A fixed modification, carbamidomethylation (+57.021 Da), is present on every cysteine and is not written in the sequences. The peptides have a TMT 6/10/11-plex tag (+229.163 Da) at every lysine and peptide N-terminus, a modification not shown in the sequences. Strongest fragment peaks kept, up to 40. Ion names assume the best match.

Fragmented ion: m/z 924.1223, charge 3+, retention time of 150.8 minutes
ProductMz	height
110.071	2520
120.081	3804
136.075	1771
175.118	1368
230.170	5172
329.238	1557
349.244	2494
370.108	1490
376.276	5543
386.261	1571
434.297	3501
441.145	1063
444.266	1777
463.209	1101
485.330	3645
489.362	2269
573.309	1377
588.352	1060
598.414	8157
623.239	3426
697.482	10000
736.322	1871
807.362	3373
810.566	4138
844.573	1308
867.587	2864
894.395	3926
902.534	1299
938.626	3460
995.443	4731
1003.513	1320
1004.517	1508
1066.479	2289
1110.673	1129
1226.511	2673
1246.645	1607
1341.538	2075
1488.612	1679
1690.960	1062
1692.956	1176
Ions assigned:
- 175.118: y1
- 463.209: y4
- 623.239: y5
- 736.322: y6
- 807.362: y7
- 894.395: y8
- 995.443: y9
- 1066.479: y10
- 1226.511: y11
- 1341.538: y12
- 1488.612: y13
- 386.261: b2
- 485.330: b3
- 598.414: b4
- 697.482: b5
- 810.566: b6
- 867.587: b7
- 938.626: b8
- 1110.673: b10
- 120.081: immonium F
- 230.170: whole tag
Best hit: GVVIVLGAGDTAFDCATSALCCGAR
ID confidence: firm, 99%
PTMs: only the fixed ones
Elemental formula: C113[13C]4H193N32[15N]O38S3
Precursor error: -0.0 ppm
Explained intensity: 67%
Backbone bonds with an ion: 19 of 24
Source protein: Dihydropyrimidine dehydrogenase [NADP(+)] (DPYD, A0ABI7YEE6)
Organism: Felis catus
Precursor neutral mass: 2769.345 Da
Order not shown by the fragments: G1-V2, G9-D10, T11-A12, C22-A24

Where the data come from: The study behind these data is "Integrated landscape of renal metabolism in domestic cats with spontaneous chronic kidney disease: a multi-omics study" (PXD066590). The sample was prepared from Felis catus. Conditions of this sample: material: kidney cortex. Cleaved with trypsin. Tandem mass spectra were obtained on Orbitrap Fusion Lumos.